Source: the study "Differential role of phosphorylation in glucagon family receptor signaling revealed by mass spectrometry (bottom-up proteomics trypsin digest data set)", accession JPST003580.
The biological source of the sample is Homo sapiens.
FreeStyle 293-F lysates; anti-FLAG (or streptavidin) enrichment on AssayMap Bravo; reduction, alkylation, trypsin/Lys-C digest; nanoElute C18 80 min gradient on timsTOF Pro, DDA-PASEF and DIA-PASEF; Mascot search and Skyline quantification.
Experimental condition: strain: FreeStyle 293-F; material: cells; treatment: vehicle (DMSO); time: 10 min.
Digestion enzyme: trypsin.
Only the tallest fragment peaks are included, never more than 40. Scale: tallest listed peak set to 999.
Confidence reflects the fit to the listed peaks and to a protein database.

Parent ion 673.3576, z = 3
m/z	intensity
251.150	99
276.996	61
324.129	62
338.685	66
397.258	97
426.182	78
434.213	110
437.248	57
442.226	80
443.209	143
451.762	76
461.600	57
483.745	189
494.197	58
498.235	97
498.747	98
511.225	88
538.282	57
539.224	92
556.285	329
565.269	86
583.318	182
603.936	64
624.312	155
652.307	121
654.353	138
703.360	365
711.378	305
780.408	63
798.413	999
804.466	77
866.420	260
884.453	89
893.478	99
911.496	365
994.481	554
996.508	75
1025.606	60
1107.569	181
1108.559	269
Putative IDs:
1) (+57.02)-TFHIFYQLLSGAGEHLK 0.60
2) TFH(+57.02)IFYQLLSGAGEHLK 0.15
Marked peaks for the first candidate:
- 397.258: y_3
- 583.318: y_5
- 654.353: y_6
- 711.378: y_7
- 798.413: y_8
- 911.496: y_9
- 443.209: b_3
- 556.285: b_4
- 703.360: b_5
- 866.420: b_6
- 994.481: b_7
- 1107.569: b_8
- 780.408: y_8-H2O
- 893.478: y_9-H2O
- 538.282: b_4-H2O
- 251.150: int(HI)
- 324.129: int(GEH)